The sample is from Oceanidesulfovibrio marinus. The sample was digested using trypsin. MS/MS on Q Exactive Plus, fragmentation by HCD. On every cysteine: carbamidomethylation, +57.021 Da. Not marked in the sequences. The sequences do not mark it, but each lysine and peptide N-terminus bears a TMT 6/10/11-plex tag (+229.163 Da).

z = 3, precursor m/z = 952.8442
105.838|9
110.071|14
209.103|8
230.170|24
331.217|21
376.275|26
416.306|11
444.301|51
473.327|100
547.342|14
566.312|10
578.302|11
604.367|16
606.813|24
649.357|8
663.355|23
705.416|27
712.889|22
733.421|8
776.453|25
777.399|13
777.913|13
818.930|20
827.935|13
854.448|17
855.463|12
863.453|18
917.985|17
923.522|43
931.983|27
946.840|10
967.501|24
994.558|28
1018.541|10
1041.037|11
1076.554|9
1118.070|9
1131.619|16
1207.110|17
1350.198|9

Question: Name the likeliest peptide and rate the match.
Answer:
  TIPGQEYHGLVETAHAFATMPK, probability 99%

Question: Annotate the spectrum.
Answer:
| m/z | ion |
|---|---|
| 376.275 | y1 +K |
| 473.327 | y2 +P |
| 604.367 | y3 +M |
| 705.416 | y4 +T |
| 776.453 | y5 +A |
| 923.522 | y6 +F |
| 994.558 | y7 +A |
| 1131.619 | y8 +H |
| 566.312 | y8²⁺ |
| 1207.110 | y20²⁺ |
| 331.217 | b1 +T |
| 444.301 | b2 +I |
| 1018.541 | b7 |
| 578.302 | b8²⁺ +H |
| 606.813 | b9²⁺ +G |
| 663.355 | b10²⁺ +L |
| 712.889 | b11²⁺ +V |
| 827.935 | b13²⁺ +ET |
| 863.453 | b14²⁺ +A |
| 931.983 | b15²⁺ +H |
| 967.501 | b16²⁺ +A |
| 1041.037 | b17²⁺ +F |
| 1076.554 | b18²⁺ +A |
| 818.930 | b13-H2O²⁺ |
| 854.448 | b14-H2O²⁺ |
| 1118.070 | b19-H2O²⁺ |
| 416.306 | a2 |
| 946.840 | precursor-H2O³⁺ |
| 209.103 | int AH |
| 110.071 | immonium H |
| 230.170 | whole tag |

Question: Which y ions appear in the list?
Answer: y1, y2, y3, y4, y5, y6, y7, y8 and y20.

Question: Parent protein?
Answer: Sirohydrochlorin cobaltochelatase (E8L03_07730, A0ABX6NDZ4), residues 125 to 146; the same sequence is also encoded elsewhere (other genes: 1).